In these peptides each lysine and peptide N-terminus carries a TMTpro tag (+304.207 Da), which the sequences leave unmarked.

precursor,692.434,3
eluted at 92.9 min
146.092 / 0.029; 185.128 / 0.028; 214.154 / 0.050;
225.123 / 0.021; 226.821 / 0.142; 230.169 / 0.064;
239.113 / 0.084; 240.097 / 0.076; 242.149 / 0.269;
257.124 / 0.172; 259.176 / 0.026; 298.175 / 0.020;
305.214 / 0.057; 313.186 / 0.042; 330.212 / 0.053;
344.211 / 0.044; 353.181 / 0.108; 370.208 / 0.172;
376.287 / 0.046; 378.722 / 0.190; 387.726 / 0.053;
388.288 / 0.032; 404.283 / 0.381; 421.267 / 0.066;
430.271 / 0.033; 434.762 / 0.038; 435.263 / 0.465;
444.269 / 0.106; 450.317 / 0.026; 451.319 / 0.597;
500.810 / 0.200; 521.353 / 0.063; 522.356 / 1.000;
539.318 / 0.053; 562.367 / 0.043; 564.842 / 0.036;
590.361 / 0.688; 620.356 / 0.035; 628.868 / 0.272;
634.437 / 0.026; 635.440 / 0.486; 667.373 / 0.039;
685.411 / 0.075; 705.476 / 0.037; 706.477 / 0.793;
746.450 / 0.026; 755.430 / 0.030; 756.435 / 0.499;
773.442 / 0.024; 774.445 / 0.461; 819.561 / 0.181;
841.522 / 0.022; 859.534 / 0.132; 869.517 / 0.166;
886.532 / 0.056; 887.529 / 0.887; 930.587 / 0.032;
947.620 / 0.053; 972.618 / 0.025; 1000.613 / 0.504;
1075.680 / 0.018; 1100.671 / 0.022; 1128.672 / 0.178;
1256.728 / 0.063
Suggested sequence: VWPSILQQIAIAK
Confidence: 0.99
Mods: only the fixed ones
Calculated mass: 2074.2800 Da
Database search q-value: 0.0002
Neutral mass: 2074.280 Da
Stretches of unproven order: P3-S4
Explained peaks: 185.13 IA internal | 214.15 LQ-28 internal | 242.15 LQ internal | 257.12 QQ internal | 298.18 PSI internal | 305.21 cleaved tag | 313.19 QIA internal | 370.21 LQQ internal | 376.29 a1 | 404.28 b1 | 451.32 y1 | 522.36 y2 | 539.32 PSILQ internal | 562.37 a2 | 590.36 b2 | 635.44 y3 | 667.37 PSILQQ internal | 706.48 y4 | 746.45 a4 | 756.44 b4-18 | 774.45 b4 | 819.56 y5 | 859.53 a5 | 869.52 b5-18 | 887.53 b5 | 930.59 y6-17 | 947.62 y6 | 972.62 a6 | 1000.61 b6 | 1075.68 y7 | 1100.67 a7 | 1128.67 b7 | 1256.73 b8

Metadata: Proteolytic enzyme: trypsin. Instrument: Orbitrap Fusion Lumos.